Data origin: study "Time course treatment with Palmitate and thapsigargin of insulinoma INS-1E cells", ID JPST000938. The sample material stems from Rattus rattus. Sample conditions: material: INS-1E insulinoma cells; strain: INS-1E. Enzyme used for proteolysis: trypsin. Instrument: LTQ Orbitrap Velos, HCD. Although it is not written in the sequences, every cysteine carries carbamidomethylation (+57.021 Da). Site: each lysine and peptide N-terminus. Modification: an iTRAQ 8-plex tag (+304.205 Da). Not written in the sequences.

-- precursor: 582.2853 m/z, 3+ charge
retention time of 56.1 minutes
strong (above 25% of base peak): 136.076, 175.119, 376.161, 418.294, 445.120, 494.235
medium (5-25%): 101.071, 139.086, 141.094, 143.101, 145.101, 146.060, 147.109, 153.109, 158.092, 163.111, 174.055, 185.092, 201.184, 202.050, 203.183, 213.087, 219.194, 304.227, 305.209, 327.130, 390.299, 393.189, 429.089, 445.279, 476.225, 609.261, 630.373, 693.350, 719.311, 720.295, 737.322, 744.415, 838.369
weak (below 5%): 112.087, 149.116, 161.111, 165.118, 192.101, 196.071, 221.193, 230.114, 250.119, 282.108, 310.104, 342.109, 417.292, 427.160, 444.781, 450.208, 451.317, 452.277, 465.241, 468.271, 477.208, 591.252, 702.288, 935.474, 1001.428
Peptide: LPDNYTQDTW[Dioxidation]R
Conf.: fairly high, 90%
Elemental formula: C69[13C]7H113N20[15N]O26
Monoisotopic mass: 1743.8371 Da
Precursor mass error: -1.7 ppm
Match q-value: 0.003
Measured neutral mass: 1743.834 Da
Residues the ladder does not order: P2-D3
Fragment assignments: 175.12 is y1 +R | 393.19 is y2 +W[Dioxidation] | 494.24 is y3 +T | 609.26 is y4 +D | 737.32 is y5 +Q | 838.37 is y6 +T | 1001.43 is y7 +Y | 418.29 is b1 +L | 630.37 is b3 +PD | 744.42 is b4 +N | 158.09 is y1-NH3 | 376.16 is y2-NH3 | 476.23 is y3-H2O | 477.21 is y3-NH3 | 591.25 is y4-H2O | 719.31 is y5-H2O | 720.30 is y5-NH3 | 390.30 is a1 | 185.09 is int(PD-CO) | 213.09 is int(PD) | 230.11 is int(TQ) | 327.13 is int(PDN) | 101.07 is Q immonium | 112.09 is R-NH3 immonium | 136.08 is Y immonium | 305.21 is cleaved tag